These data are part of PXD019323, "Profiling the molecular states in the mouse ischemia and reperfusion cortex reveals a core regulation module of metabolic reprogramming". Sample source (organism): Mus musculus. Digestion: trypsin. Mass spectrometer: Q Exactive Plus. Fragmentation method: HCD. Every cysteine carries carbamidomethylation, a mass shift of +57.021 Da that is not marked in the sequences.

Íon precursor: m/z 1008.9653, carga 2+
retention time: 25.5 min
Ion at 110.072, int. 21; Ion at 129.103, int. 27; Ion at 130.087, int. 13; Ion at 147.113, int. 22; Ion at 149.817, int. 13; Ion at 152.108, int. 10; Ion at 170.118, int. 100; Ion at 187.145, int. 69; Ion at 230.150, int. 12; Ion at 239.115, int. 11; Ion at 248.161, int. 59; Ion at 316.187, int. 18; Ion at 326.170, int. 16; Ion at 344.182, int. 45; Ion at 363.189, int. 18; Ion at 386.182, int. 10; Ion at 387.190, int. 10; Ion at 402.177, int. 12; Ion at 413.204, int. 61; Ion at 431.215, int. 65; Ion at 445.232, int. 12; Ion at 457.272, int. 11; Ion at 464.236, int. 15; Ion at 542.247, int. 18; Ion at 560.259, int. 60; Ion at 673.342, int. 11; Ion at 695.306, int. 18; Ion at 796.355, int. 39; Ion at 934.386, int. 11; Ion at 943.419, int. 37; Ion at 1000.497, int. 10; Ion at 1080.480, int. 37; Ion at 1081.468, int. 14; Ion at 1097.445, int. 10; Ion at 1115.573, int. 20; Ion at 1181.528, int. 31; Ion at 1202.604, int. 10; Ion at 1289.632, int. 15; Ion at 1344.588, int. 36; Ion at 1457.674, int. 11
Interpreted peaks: 147.11 -> y1 +K, 248.16 -> y2 +T, 363.19 -> y3 +D, 464.24 -> y4 +T, 695.31 -> y6 +CA, 796.36 -> y7 +T, 943.42 -> y8 +F, 1080.48 -> y9 +H, 1181.53 -> y10 +T, 1344.59 -> y11 +Y, 1457.67 -> y12 +I, 431.22 -> b3 +DTK[hydroxyisobutyryl], 560.26 -> b4 +E, 673.34 -> b5 +I, 129.10 -> y1-H2O, 130.09 -> y1-NH3, 230.15 -> y2-H2O, 413.20 -> b3-H2O, 542.25 -> b4-H2O, 239.12 -> int TH, 316.19 -> int TK[hydroxyisobutyryl], 326.17 -> int K[hydroxyisobutyryl]E-H2O, 344.18 -> int K[hydroxyisobutyryl]E, 386.18 -> int THF, 402.18 -> int YTH, 445.23 -> int TK[hydroxyisobutyryl]E, 110.07 -> immonium H
Likeliest peptide: DTK[hydroxyisobutyryl]EIYTHFTCATDTK (90%)
Modified residues: hydroxyisobutyrylation on K3 | Error: +0.7 ppm | Order not shown by the fragments: D1-K3, C11-A12